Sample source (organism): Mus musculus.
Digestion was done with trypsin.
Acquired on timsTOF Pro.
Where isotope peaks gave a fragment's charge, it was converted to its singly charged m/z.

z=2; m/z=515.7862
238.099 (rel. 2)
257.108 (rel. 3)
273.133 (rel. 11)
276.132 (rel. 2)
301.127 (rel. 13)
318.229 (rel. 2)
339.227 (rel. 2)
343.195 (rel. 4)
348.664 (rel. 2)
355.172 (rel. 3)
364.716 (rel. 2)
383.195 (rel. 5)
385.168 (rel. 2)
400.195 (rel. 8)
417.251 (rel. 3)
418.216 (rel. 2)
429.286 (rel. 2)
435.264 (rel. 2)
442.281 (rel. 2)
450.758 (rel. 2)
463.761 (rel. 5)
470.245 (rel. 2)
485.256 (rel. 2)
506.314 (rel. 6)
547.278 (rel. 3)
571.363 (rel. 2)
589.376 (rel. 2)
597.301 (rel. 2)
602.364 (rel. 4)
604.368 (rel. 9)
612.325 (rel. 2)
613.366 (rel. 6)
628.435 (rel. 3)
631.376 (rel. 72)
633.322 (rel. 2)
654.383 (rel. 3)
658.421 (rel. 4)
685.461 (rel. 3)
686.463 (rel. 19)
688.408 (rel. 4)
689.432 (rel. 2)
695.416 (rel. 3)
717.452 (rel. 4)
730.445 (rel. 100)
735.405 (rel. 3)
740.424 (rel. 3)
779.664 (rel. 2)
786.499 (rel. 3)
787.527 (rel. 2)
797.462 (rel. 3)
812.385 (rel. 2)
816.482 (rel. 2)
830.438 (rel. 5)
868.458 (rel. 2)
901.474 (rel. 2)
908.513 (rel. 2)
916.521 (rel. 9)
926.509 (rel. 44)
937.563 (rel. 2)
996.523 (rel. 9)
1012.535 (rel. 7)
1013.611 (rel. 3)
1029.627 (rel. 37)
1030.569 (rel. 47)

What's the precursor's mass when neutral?
Neutral mass = 2 × (m/z − 1.00728) = 1029.558 Da.

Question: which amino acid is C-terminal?
Arginine, i.e. R.

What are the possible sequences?
NWVK[hydroxyisobutyryl]ELR (fairly high, 90%)

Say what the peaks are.
730.45 [y5] | 631.38 [y4] | 1030.57 [prec] | 301.13 [b2] | 273.13 [a2] | 916.52 [y6] | 400.20 [b3] | 613.37 [y4-H2O] | 417.25 [y3] | 597.30 [b4-NH3]